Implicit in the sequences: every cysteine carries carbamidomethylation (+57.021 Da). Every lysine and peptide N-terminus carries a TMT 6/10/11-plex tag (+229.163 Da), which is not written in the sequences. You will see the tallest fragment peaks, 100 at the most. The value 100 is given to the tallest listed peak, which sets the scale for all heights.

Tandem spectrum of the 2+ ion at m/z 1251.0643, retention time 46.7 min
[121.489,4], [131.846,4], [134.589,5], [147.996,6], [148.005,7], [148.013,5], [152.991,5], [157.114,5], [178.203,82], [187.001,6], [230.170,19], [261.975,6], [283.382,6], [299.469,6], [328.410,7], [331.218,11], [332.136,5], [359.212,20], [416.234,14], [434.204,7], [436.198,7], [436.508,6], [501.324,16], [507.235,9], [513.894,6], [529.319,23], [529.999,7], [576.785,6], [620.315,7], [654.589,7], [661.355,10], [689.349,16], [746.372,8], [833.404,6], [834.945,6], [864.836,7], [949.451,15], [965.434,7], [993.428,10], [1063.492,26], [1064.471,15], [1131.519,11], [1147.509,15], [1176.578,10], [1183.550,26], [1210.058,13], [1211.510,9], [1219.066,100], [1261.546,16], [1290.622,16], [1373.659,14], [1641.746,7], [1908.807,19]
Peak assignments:
230.170 cleaved tag
331.218 a1
359.212 b1
416.234 b2
436.198 y3
501.324 a3
507.235 y4
529.319 b3
620.315 y5
661.355 a4
689.349 b4
746.372 b5
833.404 b6
949.451 y9
965.434 a7
993.428 b7
1063.492 y10
1064.471 b8
1147.509 b9-CH4SO
1176.578 y11
1211.510 b9
1219.066 p-CH4SO^2
1261.546 b10-CH4SO
1290.622 y12
1373.659 y13-CH4SO
1908.807 y18-CH4SO
ID: EGICGSCAM[+15.9949]NINGGNTLACTR
Conf.: confident, 99%
Competing matches: -
Precursor error: +0.4 ppm
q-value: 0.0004
Protein's organism: Mus musculus
Order not fixed by the main ion series: G13-T16, C19-R21

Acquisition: The sample was sourced from Mus musculus. Conditions of this sample: run type: fraction series; material: liver; genotype: Hlcs floxed; time: 24 h fasted; tmt mix: eGFP-injected control and iCre-injected Hlcs liver knockout; fraction: 20. Proteolytic enzyme: trypsin. The fragmentation method was HCD, and the measurements were made on Orbitrap Fusion Lumos.